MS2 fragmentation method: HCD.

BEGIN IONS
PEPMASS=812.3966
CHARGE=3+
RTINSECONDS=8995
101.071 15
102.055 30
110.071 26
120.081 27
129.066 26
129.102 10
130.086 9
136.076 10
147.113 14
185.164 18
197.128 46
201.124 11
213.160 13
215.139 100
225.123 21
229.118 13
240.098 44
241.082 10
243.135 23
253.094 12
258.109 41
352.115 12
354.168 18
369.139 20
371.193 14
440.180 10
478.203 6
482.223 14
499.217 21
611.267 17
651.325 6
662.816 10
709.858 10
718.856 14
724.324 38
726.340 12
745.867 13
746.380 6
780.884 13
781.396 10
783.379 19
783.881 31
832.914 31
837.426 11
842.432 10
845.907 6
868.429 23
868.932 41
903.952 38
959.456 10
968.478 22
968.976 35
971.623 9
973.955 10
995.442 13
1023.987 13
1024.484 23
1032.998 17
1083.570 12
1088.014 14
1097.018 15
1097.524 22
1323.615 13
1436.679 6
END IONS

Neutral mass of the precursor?
2434.168 Da, which is the difference m/z − 1.00728 multiplied by 3.

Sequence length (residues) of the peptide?
It contains 21 residues.

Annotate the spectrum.
101.071  imm(Q)
102.055  a1
110.071  imm(H)
201.124  int LS
215.139  a2
225.123  b2-H2O
229.118  y2-H2O
240.098  int EQ-H2O
243.135  b2
253.094  int HD
258.109  int EQ
354.168  b3-H2O
371.193  int IEQ
478.203  int DPQH
482.223  b4-H2O
499.217  y4
611.267  b5-H2O
709.858  y12-H2O++
718.856  y12++
724.324  y6
783.379  y13++
783.881  y13++ 13C
832.914  y14++
868.429  y15++
868.932  y15++ 13C
903.952  y16++
959.456  y17-H2O++
968.478  y17++
968.976  b17++
995.442  y8
1023.987  y18-NH3++
1024.484  y18-NH3++ 13C
1088.014  y19-H2O++
1097.018  y19++
1097.524  y19++ 13C
1323.615  y11

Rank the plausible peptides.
{"EIEQEAAVELSQLRDPQHDLD": 0.99}